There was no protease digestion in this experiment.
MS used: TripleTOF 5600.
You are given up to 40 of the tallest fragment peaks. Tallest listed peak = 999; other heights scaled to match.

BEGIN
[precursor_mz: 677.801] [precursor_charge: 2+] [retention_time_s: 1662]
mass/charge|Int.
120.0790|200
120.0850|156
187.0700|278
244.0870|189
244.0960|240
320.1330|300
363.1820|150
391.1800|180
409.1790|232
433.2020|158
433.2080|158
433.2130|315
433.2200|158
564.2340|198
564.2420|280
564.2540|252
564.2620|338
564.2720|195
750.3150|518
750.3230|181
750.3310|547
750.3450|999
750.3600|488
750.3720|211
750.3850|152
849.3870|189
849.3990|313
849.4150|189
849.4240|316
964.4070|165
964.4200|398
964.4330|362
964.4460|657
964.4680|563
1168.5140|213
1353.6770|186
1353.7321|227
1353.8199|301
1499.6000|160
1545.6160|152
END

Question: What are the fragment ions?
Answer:
m/z 433.2130: y4
m/z 564.2540: y5 +M
m/z 750.3310: y6 +W
m/z 849.3990: y7 +V
m/z 964.4330: y8 +D
m/z 1168.5140: y10 +GF
m/z 187.0700: b2 +DA
m/z 120.0790: immonium F

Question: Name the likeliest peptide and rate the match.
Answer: DAGFDVWMGNSR
ID confidence: 99%

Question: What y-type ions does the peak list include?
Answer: y4, y5, y6, y7, y8 and y10.

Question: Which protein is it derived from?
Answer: Lysosomal acid lipase/cholesteryl ester hydrolase (LIPA, P38571), residues 110 to 121; number of other genes with the same peptide: 1.